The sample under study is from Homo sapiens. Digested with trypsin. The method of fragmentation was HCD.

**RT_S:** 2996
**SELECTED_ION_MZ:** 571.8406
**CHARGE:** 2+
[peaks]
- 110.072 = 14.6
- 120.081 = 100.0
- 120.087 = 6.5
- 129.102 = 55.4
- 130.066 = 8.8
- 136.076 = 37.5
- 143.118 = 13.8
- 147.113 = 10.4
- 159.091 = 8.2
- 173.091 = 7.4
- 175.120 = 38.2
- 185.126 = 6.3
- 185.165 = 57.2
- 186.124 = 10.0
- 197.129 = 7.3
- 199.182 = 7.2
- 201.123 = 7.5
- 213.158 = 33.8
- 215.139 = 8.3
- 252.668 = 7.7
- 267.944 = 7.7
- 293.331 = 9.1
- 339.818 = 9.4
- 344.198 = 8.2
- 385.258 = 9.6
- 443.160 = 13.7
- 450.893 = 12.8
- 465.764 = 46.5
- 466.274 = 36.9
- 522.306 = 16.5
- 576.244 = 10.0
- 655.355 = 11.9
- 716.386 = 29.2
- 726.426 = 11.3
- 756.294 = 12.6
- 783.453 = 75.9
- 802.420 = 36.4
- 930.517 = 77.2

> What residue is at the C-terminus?
Lysine, i.e. K.

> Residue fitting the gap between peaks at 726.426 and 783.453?
A gap of 57.027 fits glycine (G), residue mass 57.021.

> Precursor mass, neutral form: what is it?
Result 1141.667 Da; calc: (m/z − 1.00728) × 2.

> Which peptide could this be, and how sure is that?
VLFGFLYRK, probability 0.99

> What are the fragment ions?
120.081 [F immonium] | 129.102 [y1-H2O] | 136.076 [Y immonium] | 147.113 [y1] | 185.165 [a2] | 213.158 [b2] | 465.764 [y7++] | 466.274 [y3] | 522.306 [y8++] | 726.426 [y5] | 783.453 [y6] | 930.517 [y7]